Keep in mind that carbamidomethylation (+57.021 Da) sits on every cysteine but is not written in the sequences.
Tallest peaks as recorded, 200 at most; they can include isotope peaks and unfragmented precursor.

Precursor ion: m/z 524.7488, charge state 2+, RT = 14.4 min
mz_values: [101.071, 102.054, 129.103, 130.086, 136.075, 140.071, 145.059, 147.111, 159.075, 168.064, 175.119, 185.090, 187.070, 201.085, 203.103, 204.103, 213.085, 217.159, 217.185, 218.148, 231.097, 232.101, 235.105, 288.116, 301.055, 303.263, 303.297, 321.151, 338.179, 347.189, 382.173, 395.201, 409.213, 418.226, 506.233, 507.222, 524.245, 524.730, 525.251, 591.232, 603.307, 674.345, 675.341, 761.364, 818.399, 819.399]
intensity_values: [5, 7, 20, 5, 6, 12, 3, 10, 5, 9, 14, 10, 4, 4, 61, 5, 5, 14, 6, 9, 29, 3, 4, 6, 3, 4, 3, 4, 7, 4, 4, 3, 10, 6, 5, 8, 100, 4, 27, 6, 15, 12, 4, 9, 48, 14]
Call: TEGSAGQAEAK
P(correct): 0.99
Modifications: none
Chemical formula: C41H69N13O19
Error: -0.2 ppm
Explained intensity: 51%
Bond coverage: 8 of 10
Neutral mass: 1047.483 Da
Peak assignments:
| m/z | ion |
|---|---|
| 147.111 | y1 |
| 218.148 | y2 |
| 347.189 | y3 |
| 418.226 | y4 |
| 603.307 | y6 |
| 674.345 | y7 |
| 761.364 | y8 |
| 818.399 | y9 |
| 231.097 | b2 |
| 288.116 | b3 |
| 129.103 | y1-H2O |
| 130.086 | y1-NH3 |
| 213.085 | b2-H2O |
| 203.103 | a2 |
| 145.059 | int GS |
| 159.075 | int SA |
| 187.070 | int EG |
| 201.085 | int AE |
| 101.071 | Imm-Q |
| 102.054 | Imm-E |
| 232.101 | b2 13C |
| 819.399 | y9 13C |

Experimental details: Sample origin: Homo sapiens. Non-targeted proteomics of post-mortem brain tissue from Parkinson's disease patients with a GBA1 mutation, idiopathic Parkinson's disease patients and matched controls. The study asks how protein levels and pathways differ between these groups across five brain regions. Tissue lysed in 5% SDS, S-Trap digestion with trypsin, nanoUPLC C18 (T3 HSS) 150 min gradient, Q Exactive HFX, data-dependent acquisition Top20. Sample conditions: material: brain tissue; clinical group: idiopathic Parkinson's disease. The enzyme used for digestion was trypsin. Precursor fragmentation: HCD.